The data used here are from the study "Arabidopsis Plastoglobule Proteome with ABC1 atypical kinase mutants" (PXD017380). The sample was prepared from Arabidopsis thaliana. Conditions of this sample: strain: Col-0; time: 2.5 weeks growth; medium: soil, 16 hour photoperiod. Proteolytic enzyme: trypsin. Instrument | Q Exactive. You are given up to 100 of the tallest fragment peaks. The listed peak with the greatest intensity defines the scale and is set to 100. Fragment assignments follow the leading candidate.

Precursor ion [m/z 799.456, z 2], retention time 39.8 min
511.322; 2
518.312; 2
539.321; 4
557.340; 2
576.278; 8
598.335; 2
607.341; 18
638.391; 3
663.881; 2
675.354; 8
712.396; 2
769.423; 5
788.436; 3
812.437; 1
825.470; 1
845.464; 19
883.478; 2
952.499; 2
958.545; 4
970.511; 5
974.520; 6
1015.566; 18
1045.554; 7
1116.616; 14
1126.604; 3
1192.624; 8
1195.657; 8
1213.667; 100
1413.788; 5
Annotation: 576.28 [y5], 675.35 [y6 +V], 788.44 [y7 +I], 845.46 [y8 +G], 958.55 [y9 +L], 1015.57 [y10 +G], 1116.62 [y11 +T], 1213.67 [y12 +P], 607.34 [y12++], 663.88 [y13++ +L], 1413.79 [y14 +S], 1195.66 [y12-H2O], 598.34 [y12-H2O++], 539.32 [PTGLGI internal]
Best hit: ALSLPTGLGIVC(pam)ASPK
Match confidence: 70%
Neutral mass: 1596.897 Da